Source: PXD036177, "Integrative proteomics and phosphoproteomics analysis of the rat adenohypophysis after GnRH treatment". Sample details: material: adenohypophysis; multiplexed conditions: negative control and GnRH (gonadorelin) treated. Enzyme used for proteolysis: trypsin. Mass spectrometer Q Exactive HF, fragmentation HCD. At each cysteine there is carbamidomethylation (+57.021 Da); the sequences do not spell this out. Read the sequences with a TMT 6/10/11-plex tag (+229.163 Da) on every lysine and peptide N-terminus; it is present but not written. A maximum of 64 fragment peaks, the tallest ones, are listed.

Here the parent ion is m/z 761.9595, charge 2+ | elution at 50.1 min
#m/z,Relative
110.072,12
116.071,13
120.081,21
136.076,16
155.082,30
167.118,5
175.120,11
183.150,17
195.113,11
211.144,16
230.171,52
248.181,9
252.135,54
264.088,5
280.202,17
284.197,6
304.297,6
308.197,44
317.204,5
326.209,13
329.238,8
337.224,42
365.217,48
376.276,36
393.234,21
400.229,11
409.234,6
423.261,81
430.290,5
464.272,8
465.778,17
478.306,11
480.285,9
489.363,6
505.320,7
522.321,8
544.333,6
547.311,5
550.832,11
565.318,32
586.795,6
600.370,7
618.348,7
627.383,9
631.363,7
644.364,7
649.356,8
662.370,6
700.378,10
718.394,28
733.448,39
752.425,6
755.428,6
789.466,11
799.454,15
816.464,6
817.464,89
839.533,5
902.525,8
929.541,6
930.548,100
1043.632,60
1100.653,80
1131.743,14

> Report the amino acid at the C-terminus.
P = proline.

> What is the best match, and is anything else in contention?
VTNSSVIIGPPLP (99%)

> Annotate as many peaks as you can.
b7 at 930.55, b6 at 817.46, y4 at 423.26, b9 at 1100.65, b8 at 1043.63, int GPP at 252.14, tag ion at 230.17, int IGPP at 365.22, y3-H2O at 308.20, int GP at 155.08, b5 at 718.39, y2-H2O at 211.14, b6-H2O at 799.45, y3 at 326.21, y1 at 116.07, int PP at 195.11, a6 at 789.47, b5-H2O at 700.38, y5 at 480.29, b1 at 329.24, b4 at 631.36, int IIG at 284.20, b3 at 544.33, b2 at 430.29, int PP-CO at 167.12